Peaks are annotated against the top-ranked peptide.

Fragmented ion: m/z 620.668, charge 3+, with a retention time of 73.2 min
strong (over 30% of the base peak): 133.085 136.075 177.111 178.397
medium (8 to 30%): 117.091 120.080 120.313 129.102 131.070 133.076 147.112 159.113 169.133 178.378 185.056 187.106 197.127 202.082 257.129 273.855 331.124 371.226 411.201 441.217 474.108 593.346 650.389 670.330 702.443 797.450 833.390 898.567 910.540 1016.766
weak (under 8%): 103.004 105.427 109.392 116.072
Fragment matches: 120.080: imm F | 129.102: y1-18 | 136.075: imm Y | 147.112: y1 | 441.217: b3 | 670.330: b5 | 702.443: y6 | 833.390: b6 | 898.567: y8
Top candidate: (cam)-HFVTQYEPVLIESLK
Conf.: speculative
Also possible: H(cam)FVTQYEPVLIESLK (speculative)
Positional isomers that this scan does not fully resolve.
Precursor neutral mass: 1858.982 Da

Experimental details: Organism: Homo sapiens. Recorded for this sample: material: facial skin (microdermabrasion sample). The protease here was trypsin. Precursors were fragmented using HCD; instrument: Orbitrap Fusion Lumos.